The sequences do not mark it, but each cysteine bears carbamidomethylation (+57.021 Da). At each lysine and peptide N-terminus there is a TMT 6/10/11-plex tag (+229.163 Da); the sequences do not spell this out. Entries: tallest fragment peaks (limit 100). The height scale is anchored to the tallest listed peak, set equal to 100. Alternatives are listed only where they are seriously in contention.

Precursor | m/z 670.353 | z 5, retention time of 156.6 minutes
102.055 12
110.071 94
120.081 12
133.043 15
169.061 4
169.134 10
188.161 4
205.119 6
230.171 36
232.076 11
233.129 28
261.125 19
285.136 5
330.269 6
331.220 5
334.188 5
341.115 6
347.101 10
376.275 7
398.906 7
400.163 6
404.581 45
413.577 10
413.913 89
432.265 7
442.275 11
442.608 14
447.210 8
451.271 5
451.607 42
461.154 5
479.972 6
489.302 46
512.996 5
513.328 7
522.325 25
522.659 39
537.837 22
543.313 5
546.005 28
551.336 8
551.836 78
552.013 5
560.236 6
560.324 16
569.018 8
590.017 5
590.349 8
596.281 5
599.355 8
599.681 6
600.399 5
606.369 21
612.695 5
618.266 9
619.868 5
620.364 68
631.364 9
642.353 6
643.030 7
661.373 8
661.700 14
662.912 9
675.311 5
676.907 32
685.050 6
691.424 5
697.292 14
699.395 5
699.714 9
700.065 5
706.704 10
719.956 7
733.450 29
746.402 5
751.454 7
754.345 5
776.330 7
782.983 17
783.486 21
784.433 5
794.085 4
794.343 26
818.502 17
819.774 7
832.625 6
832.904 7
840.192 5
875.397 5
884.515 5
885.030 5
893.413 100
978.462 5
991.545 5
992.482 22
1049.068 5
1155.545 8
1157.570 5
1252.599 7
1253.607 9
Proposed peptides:
1. TTQANKHIIVACEGNPYVPVHFDASV with a sodium ion in place of a proton (+21.982 Da) (unlocalised) (0.90)
Protein: Ribonuclease pancreatic (RNASE1, P61823) | Organism: Bos taurus | Neutral mass: 3346.729 Da
Labelled peaks:
m/z 102.055: immonium E
m/z 110.071: immonium H
m/z 120.081: immonium F
m/z 133.043: immonium C(cam)
m/z 205.119: y2
m/z 230.171: whole tag
m/z 232.076: int. AC
m/z 233.129: int. PY-CO
m/z 261.125: int. PY
m/z 285.136: int. HF
m/z 331.220: b1
m/z 334.188: int. PVH
m/z 347.101: int. CEG
m/z 413.913: b7³⁺
m/z 432.265: b2
m/z 447.210: y8²⁺
m/z 451.607: b8³⁺
m/z 489.302: b9³⁺
m/z 522.325: b10³⁺
m/z 522.659: b10³⁺ isotope
m/z 546.005: b11³⁺
m/z 551.836: b6²⁺
m/z 560.236: y5
m/z 560.324: b3
m/z 618.266: int. PVHFD[Cation:Na]
m/z 620.364: b7²⁺
m/z 631.364: b4
m/z 661.373: b14³⁺
m/z 675.311: y12-NH3²⁺
m/z 676.907: b8²⁺
m/z 697.292: y6
m/z 733.450: b9²⁺
m/z 782.983: b10²⁺
m/z 783.486: b10²⁺ isotope
m/z 818.502: b11²⁺
m/z 875.397: y8-H2O
m/z 893.413: y8
m/z 991.545: b14²⁺
m/z 992.482: y9
m/z 1155.545: y10
m/z 1252.599: y11
m/z 1253.607: y11 isotope

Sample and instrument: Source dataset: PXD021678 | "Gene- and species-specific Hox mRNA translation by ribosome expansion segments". The sample was prepared from Mus musculus. The study asks how a stem-loop in the 5' UTR of mouse Hoxa9 mRNA recruits ribosomes through rRNA expansion segment ES9S. RNA-protein complexes were pulled down with 4xS1m-aptamer fusion RNAs (Hoxa9 elements P3 and P4 in C3H/10T1/2 cell lysate; Hoxa9 IRES180 and an unrelated viral IRES in E11.5 embryo lysate) against an aptamer-only control, and quantified by TMT 6plex. Experimental condition: strain: C3H/10T1/2; material: cell lysate; extract: 4xS1m aptamer RNA pulldown, RNase A eluate. Digest: trypsin. MS/MS on LTQ Orbitrap Elite, fragmentation by HCD.